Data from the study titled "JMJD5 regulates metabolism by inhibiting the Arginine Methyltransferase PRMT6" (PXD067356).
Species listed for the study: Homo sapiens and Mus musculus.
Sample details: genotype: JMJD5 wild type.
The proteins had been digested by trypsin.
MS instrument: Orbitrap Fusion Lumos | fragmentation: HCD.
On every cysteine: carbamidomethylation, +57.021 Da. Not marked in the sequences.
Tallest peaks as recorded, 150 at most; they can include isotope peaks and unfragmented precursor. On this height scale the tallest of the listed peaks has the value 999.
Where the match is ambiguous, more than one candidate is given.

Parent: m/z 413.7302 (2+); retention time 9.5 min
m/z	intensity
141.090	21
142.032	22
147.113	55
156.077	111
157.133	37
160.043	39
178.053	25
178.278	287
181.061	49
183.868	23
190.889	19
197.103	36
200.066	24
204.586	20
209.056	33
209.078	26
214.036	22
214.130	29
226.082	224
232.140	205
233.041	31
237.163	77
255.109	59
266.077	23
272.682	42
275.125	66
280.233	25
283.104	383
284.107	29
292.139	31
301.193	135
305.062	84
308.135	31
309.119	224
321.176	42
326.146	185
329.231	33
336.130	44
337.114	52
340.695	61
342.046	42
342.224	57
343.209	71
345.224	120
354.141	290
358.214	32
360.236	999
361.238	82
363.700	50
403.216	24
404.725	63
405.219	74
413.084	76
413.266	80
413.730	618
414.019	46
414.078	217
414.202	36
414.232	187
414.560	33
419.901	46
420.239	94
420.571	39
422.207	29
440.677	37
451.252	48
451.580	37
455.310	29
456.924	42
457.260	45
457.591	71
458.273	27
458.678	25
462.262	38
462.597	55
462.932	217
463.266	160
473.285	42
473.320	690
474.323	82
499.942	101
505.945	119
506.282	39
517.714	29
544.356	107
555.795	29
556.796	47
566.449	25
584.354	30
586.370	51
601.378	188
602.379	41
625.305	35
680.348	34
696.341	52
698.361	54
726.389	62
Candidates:
  [Gln->pyro-Glu]-QNGAIGRK - 0.99
Mods: cyclisation to pyroglutamate on the N-terminus; Molecular formula: C34H59N13O11; Calculated mass: 825.4457 Da; Precursor mass error: +0.2 ppm; Share of listed intensity explained: 54%; Bond coverage: 6 of 7; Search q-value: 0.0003
What each peak is:
147.113  y1
360.236  y3
473.320  y4
237.163  y4²⁺
544.356  y5
272.682  y5²⁺
601.378  y6
301.193  y6²⁺
358.214  y7²⁺
226.082  b2
283.104  b3
354.141  b4
680.348  b7
342.224  y3-H2O
343.209  y3-NH3
455.310  y4-H2O
584.354  y6-NH3
209.056  b2-NH3
266.077  b3-NH3
336.130  b4-H2O
337.114  b4-NH3
255.109  a3
326.146  a4
404.725  p-H2O²⁺
405.219  p-NH3²⁺
413.730  p²⁺
214.130  internal GR
284.107  b3 13C
361.238  y3 13C
474.323  y4 13C
602.379  y6 13C